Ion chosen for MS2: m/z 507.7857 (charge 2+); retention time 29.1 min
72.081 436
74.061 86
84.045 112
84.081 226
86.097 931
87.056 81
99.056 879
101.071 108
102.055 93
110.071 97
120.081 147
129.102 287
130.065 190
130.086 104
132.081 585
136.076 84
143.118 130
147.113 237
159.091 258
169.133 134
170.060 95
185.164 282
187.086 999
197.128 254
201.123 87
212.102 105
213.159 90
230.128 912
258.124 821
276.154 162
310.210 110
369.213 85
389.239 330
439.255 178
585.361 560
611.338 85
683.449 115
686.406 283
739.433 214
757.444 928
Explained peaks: y1 +K at 147.113 | y2 +E at 276.154 | y3 +L at 389.239 | y5 +PV at 585.361 | y6 +T at 686.406 | y7 +A at 757.444 | b2 +AW at 258.124 | y1-H2O at 129.102 | y1-NH3 at 130.086 | y7-H2O at 739.433 | a2 at 230.128 | int PV-CO at 169.133 | int VL-CO at 185.164 | int PV at 197.128 | int VL at 213.159 | int PVL at 310.210 | int ATPV at 369.213 | int PVLE at 439.255 | imm. V at 72.081 | imm. T at 74.061 | imm. E-H2O at 84.045 | imm. K-NH3 at 84.081 | imm. L/I at 86.097 | imm. E at 102.055 | imm. W at 159.091
Sequence: AWATPVLEK (prob. 99%)
Mods: none; Elemental formula: C48H75N11O13; Mass error: +2.2 ppm; Protein's organism: Pseudoramibacter alactolyticus; Neutral mass: 1013.557 Da

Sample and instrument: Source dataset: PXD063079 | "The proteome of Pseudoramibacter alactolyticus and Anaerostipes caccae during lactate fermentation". Species listed for the study: Anaerostipes caccae and Pseudoramibacter alactolyticus. Sample details: material: cells; time: mid-exponential phase. Proteins were subjected to digestion with trypsin. Data were collected with HCD fragmentation on Q Exactive.